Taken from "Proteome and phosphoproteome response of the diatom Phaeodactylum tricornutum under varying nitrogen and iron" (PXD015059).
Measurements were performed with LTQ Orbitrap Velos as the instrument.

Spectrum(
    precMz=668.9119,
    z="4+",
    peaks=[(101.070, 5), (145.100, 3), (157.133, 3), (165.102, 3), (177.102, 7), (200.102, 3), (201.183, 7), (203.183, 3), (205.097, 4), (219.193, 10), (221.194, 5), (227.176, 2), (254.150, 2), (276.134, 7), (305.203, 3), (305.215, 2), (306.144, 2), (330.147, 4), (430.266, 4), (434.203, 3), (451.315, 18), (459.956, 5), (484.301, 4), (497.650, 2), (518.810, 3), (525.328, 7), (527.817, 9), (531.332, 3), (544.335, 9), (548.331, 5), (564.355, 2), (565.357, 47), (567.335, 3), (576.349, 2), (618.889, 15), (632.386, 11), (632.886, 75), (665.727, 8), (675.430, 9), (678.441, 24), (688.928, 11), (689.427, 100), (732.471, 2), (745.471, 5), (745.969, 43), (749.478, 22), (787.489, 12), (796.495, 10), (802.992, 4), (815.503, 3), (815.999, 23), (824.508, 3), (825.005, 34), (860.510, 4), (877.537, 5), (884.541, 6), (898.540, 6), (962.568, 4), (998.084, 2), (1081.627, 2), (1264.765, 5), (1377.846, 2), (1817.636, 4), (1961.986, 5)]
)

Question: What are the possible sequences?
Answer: (itraq8)-K(itraq8)TESPIILTGFQALNK(itraq8) [0.99]

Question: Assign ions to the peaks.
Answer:
101.070,immonium Q
177.102,internal GF-28
200.102,internal QA
205.097,internal GF
227.176,internal II
276.134,internal FQ
305.215,intact tag
306.144,internal TGF
434.203,internal TGFQ
451.315,y1
484.301,b3^2
518.810,b4-18^2
527.817,b4^2
548.331,y2-17
565.357,y2
567.335,b5-18^2
576.349,b5^2
632.886,b6^2
678.441,y3
689.427,b7^2
745.969,b8^2
749.478,y4
787.489,b9-18^2
796.495,b9^2
815.999,b10-18^2
825.005,b10^2
860.510,y5-17
877.537,y5
898.540,b11^2
962.568,b12^2
998.084,b13^2
1081.627,y7
1264.765,b6
1377.846,b7